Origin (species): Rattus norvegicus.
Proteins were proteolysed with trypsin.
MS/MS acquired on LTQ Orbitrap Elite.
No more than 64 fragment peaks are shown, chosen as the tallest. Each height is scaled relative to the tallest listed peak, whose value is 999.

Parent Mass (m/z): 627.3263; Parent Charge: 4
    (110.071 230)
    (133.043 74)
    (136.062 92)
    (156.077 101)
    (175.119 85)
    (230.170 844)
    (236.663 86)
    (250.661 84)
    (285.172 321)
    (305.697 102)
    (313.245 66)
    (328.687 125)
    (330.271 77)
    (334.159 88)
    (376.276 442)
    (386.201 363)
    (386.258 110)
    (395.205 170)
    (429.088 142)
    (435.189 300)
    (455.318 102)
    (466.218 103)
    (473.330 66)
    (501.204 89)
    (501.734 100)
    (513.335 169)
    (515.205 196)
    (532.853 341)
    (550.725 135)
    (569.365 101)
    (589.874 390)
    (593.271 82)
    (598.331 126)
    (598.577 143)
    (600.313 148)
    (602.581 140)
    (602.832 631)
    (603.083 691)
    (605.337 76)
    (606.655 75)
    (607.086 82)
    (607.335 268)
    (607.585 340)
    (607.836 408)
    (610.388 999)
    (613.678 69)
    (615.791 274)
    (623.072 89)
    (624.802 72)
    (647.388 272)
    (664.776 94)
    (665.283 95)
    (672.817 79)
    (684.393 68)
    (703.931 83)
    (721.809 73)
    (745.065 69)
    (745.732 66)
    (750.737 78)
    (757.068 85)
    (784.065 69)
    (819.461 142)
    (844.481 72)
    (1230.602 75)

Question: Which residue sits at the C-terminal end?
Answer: Lysine, written K.

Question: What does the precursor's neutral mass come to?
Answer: Computed: 2505.276 Da. Method: (m/z − 1.00728) × 4.

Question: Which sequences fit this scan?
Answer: [TMT6plex]-RNS[Phospho]SDC[Carbamidomethyl]AIDNPK[TMT6plex]PHK[TMT6plex] [0.98]

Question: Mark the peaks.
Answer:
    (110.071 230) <immonium H>
    (133.043 74) <immonium C(cam)>
    (136.062 92) <none>
    (156.077 101) <none>
    (175.119 85) <none>
    (230.170 844) <intact tag>
    (236.663 86) <none>
    (250.661 84) <b2^2>
    (285.172 321) <b3-H3PO4^2>
    (305.697 102) <y3^2>
    (313.245 66) <none>
    (328.687 125) <b4-H3PO4^2>
    (330.271 77) <none>
    (334.159 88) <b3^2>
    (376.276 442) <y1>
    (386.201 363) <b5-H3PO4^2>
    (386.258 110) <none>
    (395.205 170) <none>
    (429.088 142) <none>
    (435.189 300) <b5^2>
    (455.318 102) <internal PK[TMT6plex]>
    (466.218 103) <b6-H3PO4^2>
    (473.330 66) <none>
    (501.204 89) <none>
    (501.734 100) <b7-H3PO4^2>
    (513.335 169) <y2>
    (515.205 196) <b6^2>
    (532.853 341) <y5^2>
    (550.725 135) <b7^2>
    (569.365 101) <internal NPK[TMT6plex]>
    (589.874 390) <y6^2>
    (593.271 82) <none>
    (598.331 126) <none>
    (598.577 143) <none>
    (600.313 148) <none>
    (602.581 140) <none>
    (602.832 631) <precursor-H3PO4^4>
    (603.083 691) <precursor-H3PO4^4 iso1>
    (605.337 76) <none>
    (606.655 75) <none>
    (607.086 82) <none>
    (607.335 268) <none>
    (607.585 340) <none>
    (607.836 408) <none>
    (610.388 999) <y3>
    (613.678 69) <none>
    (615.791 274) <b9-H3PO4^2>
    (623.072 89) <precursor-NH3^4>
    (624.802 72) <none>
    (647.388 272) <y7^2>
    (664.776 94) <b9^2>
    (665.283 95) <b9^2 iso1>
    (672.817 79) <b10-H3PO4^2>
    (684.393 68) <none>
    (703.931 83) <y8^2>
    (721.809 73) <none>
    (745.065 69) <none>
    (745.732 66) <none>
    (750.737 78) <none>
    (757.068 85) <none>
    (784.065 69) <none>
    (819.461 142) <y10^2>
    (844.481 72) <none>
    (1230.602 75) <none>

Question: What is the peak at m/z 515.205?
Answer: At m/z 515.205: b6^2, corresponding to the first 6 residues (RNSSDC), charge 2+.

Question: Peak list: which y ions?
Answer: y1, y2, y3, y5, y6, y7, y8 and y10.

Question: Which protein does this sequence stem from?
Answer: Transcriptional regulator ATRX (Atrx, A0A8I6GFB1), residues 693 to 707.

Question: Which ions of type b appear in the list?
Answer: b2, b3, b5, b6, b7 and b9.